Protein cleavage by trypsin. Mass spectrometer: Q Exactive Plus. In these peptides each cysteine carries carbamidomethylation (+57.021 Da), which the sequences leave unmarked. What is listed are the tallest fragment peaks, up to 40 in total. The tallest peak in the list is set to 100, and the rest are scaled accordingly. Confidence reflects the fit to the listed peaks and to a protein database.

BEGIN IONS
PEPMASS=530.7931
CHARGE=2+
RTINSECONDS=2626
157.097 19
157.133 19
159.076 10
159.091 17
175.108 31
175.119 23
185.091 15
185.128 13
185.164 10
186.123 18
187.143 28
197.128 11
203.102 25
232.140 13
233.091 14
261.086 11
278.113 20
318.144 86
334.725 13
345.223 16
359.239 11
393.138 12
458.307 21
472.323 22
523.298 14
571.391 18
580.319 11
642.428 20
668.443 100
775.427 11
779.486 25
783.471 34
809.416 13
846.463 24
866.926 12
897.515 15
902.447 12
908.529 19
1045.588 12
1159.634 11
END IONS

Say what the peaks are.
175.119: y_1+; 359.239: y_3+; 472.323: y_4+; 571.391: y_5+; 668.443: y_6+; 334.725: y_6++; 783.471: y_7+; 897.515: y_8+; 278.113: b_2+; 393.138: b_3+; 261.086: b_2-NH3+

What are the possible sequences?
1. YNDPVLALR: high, 99%
Likely also present: TTIADGNTWNHEHIALLGR (4+, m/z 530.52): 203.102: b_2+; 232.140: y_2+; 345.223: y_3+; 458.307: y_4+; 642.428: y_6+; 779.486: y_7+; 908.529: y_8+; 1045.588: y_9+; 1159.634: y_10+